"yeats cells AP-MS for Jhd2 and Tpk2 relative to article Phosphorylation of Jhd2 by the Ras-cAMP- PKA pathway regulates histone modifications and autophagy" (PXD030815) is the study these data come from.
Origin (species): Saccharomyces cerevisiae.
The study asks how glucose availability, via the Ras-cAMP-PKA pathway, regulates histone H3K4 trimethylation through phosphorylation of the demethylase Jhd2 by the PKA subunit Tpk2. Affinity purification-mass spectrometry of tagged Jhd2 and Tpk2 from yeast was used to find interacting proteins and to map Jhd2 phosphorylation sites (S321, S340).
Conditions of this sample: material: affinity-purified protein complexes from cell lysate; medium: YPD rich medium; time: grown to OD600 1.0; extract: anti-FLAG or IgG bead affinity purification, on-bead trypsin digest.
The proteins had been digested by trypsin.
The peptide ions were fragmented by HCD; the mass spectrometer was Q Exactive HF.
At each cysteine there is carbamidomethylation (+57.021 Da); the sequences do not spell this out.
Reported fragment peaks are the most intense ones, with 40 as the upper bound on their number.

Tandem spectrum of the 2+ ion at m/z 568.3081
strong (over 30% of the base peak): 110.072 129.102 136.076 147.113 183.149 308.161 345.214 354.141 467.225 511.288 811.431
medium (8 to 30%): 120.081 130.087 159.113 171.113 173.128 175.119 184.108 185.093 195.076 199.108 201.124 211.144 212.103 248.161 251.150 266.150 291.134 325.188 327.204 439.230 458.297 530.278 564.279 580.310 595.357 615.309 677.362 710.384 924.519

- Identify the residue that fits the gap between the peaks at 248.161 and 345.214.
  The gap is 97.053, which matches proline (P), residue mass 97.053.

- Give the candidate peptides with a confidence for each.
  NPITDHLPTK
Reliability: 0.99

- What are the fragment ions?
  110.072 (H immonium), 129.102 (y1-H2O), 130.087 (y1-NH3), 147.113 (y1), 171.113 (internal PT-CO), 183.149 (internal PI-CO), 184.108 (a2), 195.076 (b2-NH3), 199.108 (internal PT), 211.144 (internal PI), 212.103 (b2), 248.161 (y2), 251.150 (internal HL), 308.161 (b3-NH3), 325.188 (b3), 327.204 (y3-H2O), 345.214 (y3), 354.141 (internal TDH), 458.297 (y4), 467.225 (internal ITDH), 511.288 (y9++), 564.279 (internal PITDH), 595.357 (y5), 677.362 (internal PITDHL), 710.384 (y6), 811.431 (y7), 924.519 (y8)

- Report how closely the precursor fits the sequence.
  Calculated m/z 568.3089 implies an error of -1.5 ppm.

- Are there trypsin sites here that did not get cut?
  It has none.

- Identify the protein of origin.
  Ribosomal RNA small subunit methyltransferase NEP1 (EMG1, Q06287), residues 165 to 174.

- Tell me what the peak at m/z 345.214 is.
  m/z 345.214 = y3; the last 3 residues (PTK), charge 1+.